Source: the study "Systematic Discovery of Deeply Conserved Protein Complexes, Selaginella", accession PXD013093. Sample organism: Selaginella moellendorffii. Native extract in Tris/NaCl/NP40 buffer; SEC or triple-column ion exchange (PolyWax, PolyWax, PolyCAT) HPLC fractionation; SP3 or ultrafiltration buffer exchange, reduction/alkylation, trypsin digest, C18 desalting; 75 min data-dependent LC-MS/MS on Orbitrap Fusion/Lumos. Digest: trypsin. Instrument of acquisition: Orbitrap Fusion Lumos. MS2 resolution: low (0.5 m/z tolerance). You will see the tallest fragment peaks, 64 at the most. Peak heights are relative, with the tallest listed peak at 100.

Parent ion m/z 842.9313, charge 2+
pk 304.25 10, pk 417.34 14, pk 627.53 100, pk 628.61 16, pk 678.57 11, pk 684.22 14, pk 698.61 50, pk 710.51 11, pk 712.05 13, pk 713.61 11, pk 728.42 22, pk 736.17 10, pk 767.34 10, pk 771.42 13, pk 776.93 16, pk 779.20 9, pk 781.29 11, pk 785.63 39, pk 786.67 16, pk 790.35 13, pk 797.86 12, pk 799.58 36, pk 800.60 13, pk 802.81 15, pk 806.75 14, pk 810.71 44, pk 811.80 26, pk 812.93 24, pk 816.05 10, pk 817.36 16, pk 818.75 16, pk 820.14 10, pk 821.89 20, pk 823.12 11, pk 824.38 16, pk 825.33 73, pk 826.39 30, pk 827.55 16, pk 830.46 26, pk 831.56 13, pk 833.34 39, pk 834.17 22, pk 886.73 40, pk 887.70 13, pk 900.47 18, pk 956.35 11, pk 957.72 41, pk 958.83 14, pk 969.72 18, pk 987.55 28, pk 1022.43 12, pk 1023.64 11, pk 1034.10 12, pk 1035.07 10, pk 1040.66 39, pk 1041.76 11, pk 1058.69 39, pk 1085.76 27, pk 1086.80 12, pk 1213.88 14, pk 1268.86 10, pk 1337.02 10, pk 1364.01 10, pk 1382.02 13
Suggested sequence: AEEAAQQATSAPLIER (0.99)
Modifications: none | Error: +3.1 ppm | Share of listed intensity explained: 49% | Bond coverage: 10 of 15
Marked peaks:
| m/z | ion |
|---|---|
| 304.25 | y2 |
| 417.34 | y3 |
| 627.53 | y5 |
| 698.61 | y6 |
| 785.63 | y7 |
| 886.73 | y8 |
| 957.72 | y9 |
| 1085.76 | y10 |
| 1213.88 | y11 |
| 678.57 | y13(2+) |
| 728.42 | b7 |
| 799.58 | b8 |
| 900.47 | b9 |
| 987.55 | b10 |
| 1058.69 | b11 |
| 1268.86 | b13 |
| 710.51 | b7-18 |
| 1040.66 | b11-18 |
| 628.61 | y5 13C |
| 786.67 | y7 13C |
| 800.60 | b8 13C |
| 887.70 | y8 13C |
| 958.83 | y9 13C |
| 1041.76 | b11-18 13C |
| 1086.80 | y10 13C |